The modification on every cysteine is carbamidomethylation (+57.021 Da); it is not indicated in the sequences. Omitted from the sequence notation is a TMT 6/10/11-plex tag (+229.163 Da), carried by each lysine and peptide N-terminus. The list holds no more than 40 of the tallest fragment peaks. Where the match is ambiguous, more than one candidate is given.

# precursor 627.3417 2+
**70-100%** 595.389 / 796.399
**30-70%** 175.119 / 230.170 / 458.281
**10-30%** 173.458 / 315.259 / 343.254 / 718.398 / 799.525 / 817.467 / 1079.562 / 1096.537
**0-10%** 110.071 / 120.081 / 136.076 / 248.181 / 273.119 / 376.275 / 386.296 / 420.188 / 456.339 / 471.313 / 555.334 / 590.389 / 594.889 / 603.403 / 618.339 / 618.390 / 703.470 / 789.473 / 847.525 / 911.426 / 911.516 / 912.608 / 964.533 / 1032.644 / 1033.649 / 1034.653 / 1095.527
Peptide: IDPYVFDR
Confidence: almost certain
Next best: none
Molecular formula: C56[13C]4H89N12[15N]O16
Intensity explained: 61%
Backbone bonds with an ion: 7 of 7
Taxon: Homo sapiens
Measured neutral mass: 1252.669 Da
What each peak is: F immonium = 120.08, Y immonium = 136.08, y1 = 175.12, intact tag = 230.17, y2-NH3 = 273.12, a1 = 315.26, b1 = 343.25, y3-NH3 = 420.19, b2 = 458.28, b3 = 555.33, p-H2O++ = 618.34, b4 = 718.40, a5 = 789.47, y6 = 796.40, b5 = 817.47, y7 = 911.43, b6 = 964.53, b7 = 1079.56

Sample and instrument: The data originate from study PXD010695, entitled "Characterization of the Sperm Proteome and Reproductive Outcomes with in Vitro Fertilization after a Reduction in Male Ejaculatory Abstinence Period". The sample analysed here came from Homo sapiens. Sample details: material: sperm from semen; clinical group: normal. Proteolytic enzyme: trypsin. Instrument: Orbitrap Fusion, HCD.